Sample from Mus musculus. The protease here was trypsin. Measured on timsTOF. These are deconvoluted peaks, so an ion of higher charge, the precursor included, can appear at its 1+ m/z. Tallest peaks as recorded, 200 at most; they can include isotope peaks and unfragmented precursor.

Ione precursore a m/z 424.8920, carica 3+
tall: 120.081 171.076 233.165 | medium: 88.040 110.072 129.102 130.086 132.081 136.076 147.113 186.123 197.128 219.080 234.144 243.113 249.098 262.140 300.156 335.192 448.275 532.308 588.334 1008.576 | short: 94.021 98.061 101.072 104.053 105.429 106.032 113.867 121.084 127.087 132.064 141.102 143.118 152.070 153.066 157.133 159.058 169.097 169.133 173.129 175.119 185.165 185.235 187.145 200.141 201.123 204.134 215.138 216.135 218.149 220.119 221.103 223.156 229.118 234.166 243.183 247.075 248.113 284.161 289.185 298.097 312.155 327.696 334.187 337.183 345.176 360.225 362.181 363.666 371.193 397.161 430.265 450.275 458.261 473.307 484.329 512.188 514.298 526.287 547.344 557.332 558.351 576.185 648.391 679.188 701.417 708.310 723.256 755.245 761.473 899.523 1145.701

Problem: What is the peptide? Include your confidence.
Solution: {"DMQHLTVLTSK": "99%"}

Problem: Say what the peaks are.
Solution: 88.040 [a1], 101.072 [immonium Q], 104.053 [immonium M], 110.072 [immonium H], 129.102 [y1-H2O], 130.086 [y1-NH3], 147.113 [y1], 216.135 [y2-H2O], 219.080 [a2], 234.144 [y2], 247.075 [b2], 335.192 [y3], 363.666 [b6^2+], 430.265 [y4-H2O], 448.275 [y4], 512.188 [b4], 547.344 [y5], 648.391 [y6], 708.310 [b6-H2O], 761.473 [y7], 1008.576 [y9-H2O]

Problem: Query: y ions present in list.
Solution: y1, y2, y3, y4, y5, y6 and y7.

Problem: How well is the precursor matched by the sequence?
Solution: The calculated m/z is 424.8921, so the error is -0.2 ppm.

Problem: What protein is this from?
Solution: Neuroendocrine convertase 2 (Pcsk2, P21661), residues 407 to 417.

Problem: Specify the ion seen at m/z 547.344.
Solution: Ion: y5. m/z: 547.344. Corresponds to the last 5 residues (VLTSK), charge 1+.